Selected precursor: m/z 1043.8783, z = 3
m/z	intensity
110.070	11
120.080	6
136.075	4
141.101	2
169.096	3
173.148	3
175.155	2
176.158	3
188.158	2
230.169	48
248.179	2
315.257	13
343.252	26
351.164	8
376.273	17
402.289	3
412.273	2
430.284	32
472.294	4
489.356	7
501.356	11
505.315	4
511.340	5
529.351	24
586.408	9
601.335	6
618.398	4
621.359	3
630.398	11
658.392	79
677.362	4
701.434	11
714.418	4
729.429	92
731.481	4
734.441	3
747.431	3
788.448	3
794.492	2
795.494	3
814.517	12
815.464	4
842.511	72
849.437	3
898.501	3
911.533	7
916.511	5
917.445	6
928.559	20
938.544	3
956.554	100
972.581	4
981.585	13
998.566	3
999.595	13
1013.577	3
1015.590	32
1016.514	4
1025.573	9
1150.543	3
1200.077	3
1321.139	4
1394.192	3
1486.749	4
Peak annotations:
y1: 376.273
y2: 489.356
y3: 618.398
y4: 731.481
y21++: 1394.192
b1: 343.252
b2: 472.294
b3: 601.335
b4: 714.418
b5: 815.464
b6: 916.511
b17++: 1150.543
b18++: 1200.077
b20++: 1321.139
b6-H2O: 898.501
a1: 315.257
imm F: 120.080
imm Y: 136.075
whole tag: 230.169
Assignment: [TMT6plex]-IEELTTPYFRDEELSC[Carbamidomethyl]SVLELK[TMT6plex]
Chance of being right: 0.90
Monoisotopic mass: 3128.6357 Da; Measured neutral mass: 3128.613 Da; Residues the ladder does not order: P7-S17

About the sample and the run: Digestion of the proteins employed trypsin. Fragmentation was carried out by HCD.